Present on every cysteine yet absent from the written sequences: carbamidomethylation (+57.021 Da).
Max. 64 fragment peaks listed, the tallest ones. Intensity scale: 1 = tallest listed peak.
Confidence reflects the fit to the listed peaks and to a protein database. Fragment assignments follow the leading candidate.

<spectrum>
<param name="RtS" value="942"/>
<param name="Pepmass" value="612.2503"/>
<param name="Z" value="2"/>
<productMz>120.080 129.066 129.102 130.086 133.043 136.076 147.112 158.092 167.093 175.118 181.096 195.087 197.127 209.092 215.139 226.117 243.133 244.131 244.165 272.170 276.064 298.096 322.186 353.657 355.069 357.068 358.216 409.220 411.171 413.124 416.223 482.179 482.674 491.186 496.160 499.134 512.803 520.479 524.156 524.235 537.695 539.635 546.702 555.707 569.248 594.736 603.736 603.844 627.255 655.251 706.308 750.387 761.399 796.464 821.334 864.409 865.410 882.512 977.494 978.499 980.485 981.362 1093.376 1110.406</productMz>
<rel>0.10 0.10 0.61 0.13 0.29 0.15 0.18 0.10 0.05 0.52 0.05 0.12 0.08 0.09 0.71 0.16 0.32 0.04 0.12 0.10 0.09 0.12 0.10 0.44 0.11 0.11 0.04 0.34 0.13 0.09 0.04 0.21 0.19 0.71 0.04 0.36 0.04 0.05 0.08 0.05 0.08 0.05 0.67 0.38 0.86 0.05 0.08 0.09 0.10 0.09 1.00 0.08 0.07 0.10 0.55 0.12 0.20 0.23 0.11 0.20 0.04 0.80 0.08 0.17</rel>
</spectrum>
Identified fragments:
m/z 120.080: imm(F)
m/z 133.043: imm(C(cam))
m/z 158.092: y1-NH3
m/z 175.118: y1
m/z 215.139: a2
m/z 243.133: b2
m/z 276.064: CD internal
m/z 298.096: HC internal
m/z 322.186: y2
m/z 353.657: y5^2+
m/z 409.220: y3
m/z 411.171: y6^2+
m/z 413.124: CDH internal
m/z 482.179: y7-H2O^2+
m/z 482.674: y7-NH3^2+
m/z 491.186: y7^2+
m/z 546.702: y8-H2O^2+
m/z 555.707: y8^2+
m/z 569.248: y4
m/z 603.736: prec-NH3^2+
m/z 627.255: a5
m/z 655.251: b5
m/z 706.308: y5
m/z 821.334: y6
m/z 981.362: y7
m/z 1093.376: y8-NH3
m/z 1110.406: y8
Candidates:
* LECDHCSFR [0.99]
Elemental formula: C49H74N16O17S2; Precursor mass error: +0.1 ppm; Intensity explained: 68%; Bonds covered: 8 of 8; Protein match: Chromosome alignment-maintaining phosphoprotein 1 (CHAMP1, Q96JM3); Protein positions: 14-22; Protein's organism: Homo sapiens

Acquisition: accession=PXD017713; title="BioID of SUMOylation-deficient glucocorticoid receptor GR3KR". Origin (species): Homo sapiens. Recorded for this sample: strain: Flp-In 293 T-REx; material: cells; genotype: BirA*-GR3KR SUMOylation-deficient glucocorticoid receptor (K277,293,703R), tetracycline-inducible; treatment: dexamethasone; time: 6 h; extract: Strep-Tactin biotin pull-down. Proteins were subjected to digestion with trypsin. For these measurements the instrument was LTQ Orbitrap Elite and fragmentation was done by HCD.